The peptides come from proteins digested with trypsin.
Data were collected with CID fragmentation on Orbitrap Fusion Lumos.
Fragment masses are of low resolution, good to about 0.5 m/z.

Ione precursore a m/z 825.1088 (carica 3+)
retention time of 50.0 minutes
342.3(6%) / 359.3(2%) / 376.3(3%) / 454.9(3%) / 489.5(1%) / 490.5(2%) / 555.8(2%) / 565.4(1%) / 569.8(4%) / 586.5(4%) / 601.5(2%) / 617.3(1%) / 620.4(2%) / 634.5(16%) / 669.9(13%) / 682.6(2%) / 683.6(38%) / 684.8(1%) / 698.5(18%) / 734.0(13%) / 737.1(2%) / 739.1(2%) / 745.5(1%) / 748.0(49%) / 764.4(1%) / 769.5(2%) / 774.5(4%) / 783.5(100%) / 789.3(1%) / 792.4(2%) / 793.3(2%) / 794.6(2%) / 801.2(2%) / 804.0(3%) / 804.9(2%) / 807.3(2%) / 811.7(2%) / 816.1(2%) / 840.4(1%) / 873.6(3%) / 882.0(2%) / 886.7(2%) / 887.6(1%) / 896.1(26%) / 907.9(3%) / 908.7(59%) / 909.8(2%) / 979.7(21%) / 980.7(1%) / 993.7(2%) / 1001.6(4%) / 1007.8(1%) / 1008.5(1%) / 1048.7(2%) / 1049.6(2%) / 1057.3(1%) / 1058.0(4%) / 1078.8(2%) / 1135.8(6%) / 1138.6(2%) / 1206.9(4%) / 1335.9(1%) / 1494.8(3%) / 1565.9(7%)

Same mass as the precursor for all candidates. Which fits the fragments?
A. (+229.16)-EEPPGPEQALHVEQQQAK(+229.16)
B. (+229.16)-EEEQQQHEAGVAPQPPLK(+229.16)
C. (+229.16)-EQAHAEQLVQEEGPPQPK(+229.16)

The answer is B. Matching b and y ions: 8 for A, 34 for B and 11 for C.

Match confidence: very high
Annotation:
376.3  y1+
586.5  y3+
683.6  y4+
342.3  y4++
908.7  y6+
454.9  y6++
979.7  y7+
1135.8  y9+
1206.9  y10+
1335.9  y11+
1058.0  y17++
873.6  b5+
1001.6  b6+
569.8  b7++
634.5  b8++
669.9  b9++
698.5  b10++
1494.8  b11+
748.0  b11++
1565.9  b12+
783.5  b12++
896.1  b14++
774.5  b12-H2O++
684.8  y4+ isotope
909.8  y6+ isotope
980.7  y7+ isotope